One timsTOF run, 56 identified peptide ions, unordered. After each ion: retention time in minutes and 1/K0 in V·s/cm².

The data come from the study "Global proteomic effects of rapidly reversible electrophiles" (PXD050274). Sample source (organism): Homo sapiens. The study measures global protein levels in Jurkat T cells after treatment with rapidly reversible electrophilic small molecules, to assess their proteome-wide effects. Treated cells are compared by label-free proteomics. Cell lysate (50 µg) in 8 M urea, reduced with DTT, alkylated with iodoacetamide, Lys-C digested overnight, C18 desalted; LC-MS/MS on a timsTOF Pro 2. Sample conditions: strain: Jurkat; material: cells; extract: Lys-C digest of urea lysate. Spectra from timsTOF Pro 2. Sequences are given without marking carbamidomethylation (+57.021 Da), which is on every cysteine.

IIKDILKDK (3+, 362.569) RT 22.0 min; 1/K0 = 0.720
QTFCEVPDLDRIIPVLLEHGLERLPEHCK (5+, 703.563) RT 47.7 min; 1/K0 = 0.902
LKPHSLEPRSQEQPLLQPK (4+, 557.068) RT 22.2 min; 1/K0 = 0.881
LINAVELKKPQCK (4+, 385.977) RT 22.0 min; 1/K0 = 0.719
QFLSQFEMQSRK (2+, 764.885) RT 30.4 min; 1/K0 = 1.044
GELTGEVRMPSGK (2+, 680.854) RT 23.7 min; 1/K0 = 0.959
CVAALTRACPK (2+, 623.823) RT 19.7 min; 1/K0 = 0.931
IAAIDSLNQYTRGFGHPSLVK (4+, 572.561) RT 36.3 min; 1/K0 = 0.853
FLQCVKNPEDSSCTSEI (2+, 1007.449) RT 30.1 min; 1/K0 = 1.122
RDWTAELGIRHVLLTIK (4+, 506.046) RT 38.0 min; 1/K0 = 0.794
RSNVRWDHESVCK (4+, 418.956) RT 16.4 min; 1/K0 = 0.749
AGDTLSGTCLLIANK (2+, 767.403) RT 33.7 min; 1/K0 = 1.024
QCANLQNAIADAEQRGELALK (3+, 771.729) RT 38.7 min; 1/K0 = 1.031
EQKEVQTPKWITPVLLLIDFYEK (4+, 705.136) RT 54.5 min; 1/K0 = 0.914
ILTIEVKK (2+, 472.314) RT 24.4 min; 1/K0 = 0.816
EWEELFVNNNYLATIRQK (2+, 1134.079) RT 41.9 min; 1/K0 = 1.259
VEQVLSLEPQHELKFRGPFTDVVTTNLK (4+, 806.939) RT 38.5 min; 1/K0 = 1.006
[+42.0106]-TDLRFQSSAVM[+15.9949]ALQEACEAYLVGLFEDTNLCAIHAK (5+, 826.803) RT 53.8 min; 1/K0 = 0.999
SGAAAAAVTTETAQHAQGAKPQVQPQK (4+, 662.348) RT 21.3 min; 1/K0 = 0.918
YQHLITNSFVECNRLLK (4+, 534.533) RT 31.7 min; 1/K0 = 0.816
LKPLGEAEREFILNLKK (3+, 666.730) RT 34.5 min; 1/K0 = 0.876
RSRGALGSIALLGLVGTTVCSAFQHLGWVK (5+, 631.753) RT 55.3 min; 1/K0 = 0.877
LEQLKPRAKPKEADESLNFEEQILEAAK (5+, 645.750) RT 33.1 min; 1/K0 = 0.944
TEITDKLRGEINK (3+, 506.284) RT 25.1 min; 1/K0 = 0.812
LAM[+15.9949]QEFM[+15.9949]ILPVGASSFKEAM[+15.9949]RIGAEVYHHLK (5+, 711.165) RT 48.6 min; 1/K0 = 0.914
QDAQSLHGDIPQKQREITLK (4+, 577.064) RT 22.6 min; 1/K0 = 0.853
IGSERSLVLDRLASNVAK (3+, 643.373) RT 30.7 min; 1/K0 = 0.935
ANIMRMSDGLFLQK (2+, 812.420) RT 35.6 min; 1/K0 = 1.072
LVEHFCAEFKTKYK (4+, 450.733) RT 24.6 min; 1/K0 = 0.718
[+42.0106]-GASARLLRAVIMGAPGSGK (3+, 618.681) RT 40.5 min; 1/K0 = 0.811
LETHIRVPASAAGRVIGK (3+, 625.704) RT 25.2 min; 1/K0 = 0.909
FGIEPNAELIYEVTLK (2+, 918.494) RT 46.8 min; 1/K0 = 1.104
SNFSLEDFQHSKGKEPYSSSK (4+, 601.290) RT 25.8 min; 1/K0 = 0.885
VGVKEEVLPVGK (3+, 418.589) RT 25.3 min; 1/K0 = 0.770
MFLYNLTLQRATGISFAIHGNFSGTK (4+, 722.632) RT 43.3 min; 1/K0 = 0.954
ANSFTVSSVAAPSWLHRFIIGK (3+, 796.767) RT 43.1 min; 1/K0 = 0.940
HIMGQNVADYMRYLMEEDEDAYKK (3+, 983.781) RT 40.7 min; 1/K0 = 1.118
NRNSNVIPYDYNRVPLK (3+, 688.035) RT 27.9 min; 1/K0 = 0.913
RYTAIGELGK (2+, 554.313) RT 23.1 min; 1/K0 = 0.870
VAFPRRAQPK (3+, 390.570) RT 16.5 min; 1/K0 = 0.732
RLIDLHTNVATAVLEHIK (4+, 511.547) RT 37.6 min; 1/K0 = 0.831
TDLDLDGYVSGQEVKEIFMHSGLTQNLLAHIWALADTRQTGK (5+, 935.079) RT 54.7 min; 1/K0 = 1.084
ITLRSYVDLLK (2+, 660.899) RT 37.6 min; 1/K0 = 0.978
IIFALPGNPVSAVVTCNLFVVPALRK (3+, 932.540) RT 52.6 min; 1/K0 = 1.100
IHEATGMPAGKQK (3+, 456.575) RT 13.7 min; 1/K0 = 0.750
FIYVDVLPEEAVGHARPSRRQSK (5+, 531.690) RT 30.1 min; 1/K0 = 0.812
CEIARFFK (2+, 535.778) RT 29.2 min; 1/K0 = 0.861
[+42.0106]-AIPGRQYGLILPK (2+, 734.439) RT 38.1 min; 1/K0 = 1.031
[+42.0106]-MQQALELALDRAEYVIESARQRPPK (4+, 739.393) RT 54.5 min; 1/K0 = 0.915
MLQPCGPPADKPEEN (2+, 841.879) RT 23.2 min; 1/K0 = 1.024
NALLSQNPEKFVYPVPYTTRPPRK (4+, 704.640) RT 32.2 min; 1/K0 = 0.944
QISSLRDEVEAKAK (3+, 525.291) RT 22.7 min; 1/K0 = 0.792
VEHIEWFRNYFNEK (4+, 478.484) RT 35.1 min; 1/K0 = 0.765
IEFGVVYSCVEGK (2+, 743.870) RT 36.1 min; 1/K0 = 1.003
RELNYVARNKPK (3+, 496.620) RT 14.1 min; 1/K0 = 0.807
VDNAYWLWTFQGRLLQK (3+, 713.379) RT 45.2 min; 1/K0 = 0.916